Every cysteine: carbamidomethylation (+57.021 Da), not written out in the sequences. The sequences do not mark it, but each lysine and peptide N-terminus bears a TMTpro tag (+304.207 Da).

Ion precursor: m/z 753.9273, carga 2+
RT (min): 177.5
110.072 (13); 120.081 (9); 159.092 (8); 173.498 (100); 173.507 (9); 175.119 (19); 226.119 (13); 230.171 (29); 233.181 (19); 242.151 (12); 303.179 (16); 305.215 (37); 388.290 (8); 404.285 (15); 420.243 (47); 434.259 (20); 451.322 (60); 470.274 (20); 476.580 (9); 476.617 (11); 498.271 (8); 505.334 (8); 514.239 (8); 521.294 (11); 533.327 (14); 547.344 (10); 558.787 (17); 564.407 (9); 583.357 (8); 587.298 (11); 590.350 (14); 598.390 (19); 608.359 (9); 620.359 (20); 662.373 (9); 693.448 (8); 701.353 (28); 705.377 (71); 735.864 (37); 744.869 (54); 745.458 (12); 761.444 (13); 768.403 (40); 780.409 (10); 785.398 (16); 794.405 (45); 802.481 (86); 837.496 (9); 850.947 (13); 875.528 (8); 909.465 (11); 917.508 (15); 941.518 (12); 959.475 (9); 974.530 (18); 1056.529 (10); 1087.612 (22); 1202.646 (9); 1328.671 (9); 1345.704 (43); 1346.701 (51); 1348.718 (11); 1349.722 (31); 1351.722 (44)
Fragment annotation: 451.322: y1 +K, 598.390: y2 +F, 745.458: y3 +F, 802.481: y4 +G, 917.508: y5 +N(deam), 974.530: y6 +G, 1087.612: y7 +L, 420.243: b1 +D, 533.327: b2 +L, 590.350: b3 +G, 705.377: b4 +N(deam), 909.465: b6 +GF, 1056.529: b7 +F, 505.334: a2, 120.081: immonium F, 305.215: whole tag
Match: DLGN(deam)GFFK (0.99)
PTMs: deamidation on N4; Elemental formula: C58[13C]14H109N11[15N]4O19; Monoisotopic mass: 1505.8375 Da; Mass error: +1.7 ppm; Cleavages seen: 7 of 7; Protein: RNA polymerase II-associated protein 3 (Rpap3, Q9D706); Organism: Mus musculus; Observed mass: 1505.840 Da; Order not shown by the fragments: none

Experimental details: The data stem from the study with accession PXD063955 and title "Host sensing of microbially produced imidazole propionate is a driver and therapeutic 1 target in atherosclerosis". The sample under study is from Mus musculus. Digestion was done with trypsin. How were the spectra acquired? On Orbitrap Fusion, using HCD.